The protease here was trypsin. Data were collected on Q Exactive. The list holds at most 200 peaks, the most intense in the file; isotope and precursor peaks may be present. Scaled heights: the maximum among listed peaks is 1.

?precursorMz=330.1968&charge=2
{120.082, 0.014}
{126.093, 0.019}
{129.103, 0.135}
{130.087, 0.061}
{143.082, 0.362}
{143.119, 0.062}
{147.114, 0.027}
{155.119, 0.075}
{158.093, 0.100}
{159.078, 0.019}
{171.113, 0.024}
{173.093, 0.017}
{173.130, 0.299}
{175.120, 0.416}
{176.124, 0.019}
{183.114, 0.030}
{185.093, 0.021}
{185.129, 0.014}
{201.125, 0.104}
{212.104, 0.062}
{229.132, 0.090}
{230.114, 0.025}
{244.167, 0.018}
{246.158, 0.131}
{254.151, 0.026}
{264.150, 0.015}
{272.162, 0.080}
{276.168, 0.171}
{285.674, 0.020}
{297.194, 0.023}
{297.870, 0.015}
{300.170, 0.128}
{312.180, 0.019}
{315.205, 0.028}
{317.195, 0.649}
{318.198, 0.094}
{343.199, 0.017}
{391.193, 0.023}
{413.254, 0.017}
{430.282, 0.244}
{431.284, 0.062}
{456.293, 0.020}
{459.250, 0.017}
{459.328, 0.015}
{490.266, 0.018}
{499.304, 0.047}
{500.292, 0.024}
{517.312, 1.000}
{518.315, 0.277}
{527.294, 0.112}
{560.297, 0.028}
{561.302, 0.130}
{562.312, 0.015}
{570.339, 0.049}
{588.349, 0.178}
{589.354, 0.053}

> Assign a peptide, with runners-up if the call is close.
* AASLAAR | firm, 99%

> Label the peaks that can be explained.
143.082,b2+
158.093,y1-NH3+
159.078,int. AS
173.130,int. SL-CO
175.120,y1+
176.124,y1+ iso1
183.114,int. SL-H2O
185.129,int. LA
201.125,int. SL
212.104,b3-H2O+
229.132,y2-NH3+
230.114,b3+
246.158,y2+
254.151,int. ASL-H2O
272.162,int. ASL
285.674,y6-H2O++
300.170,y3-NH3+
315.205,a4+
317.195,y3+
318.198,y3+ iso1
343.199,b4+
413.254,y4-NH3+
430.282,y4+
431.284,y4+ iso1
499.304,y5-H2O+
517.312,y5+
518.315,y5+ iso1
570.339,y6-H2O+
588.349,y6+
589.354,y6+ iso1

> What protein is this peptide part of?
3'(2'),5'-bisphosphate nucleotidase 1 (SAL1, Q42546), residues 13 to 19 (shared; other genes: 2).

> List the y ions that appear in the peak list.
y1, y2, y3, y4, y5 and y6.

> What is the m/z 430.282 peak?
Ion y4+ is the peak at m/z 430.282: the last 4 residues (LAAR), charge 1+.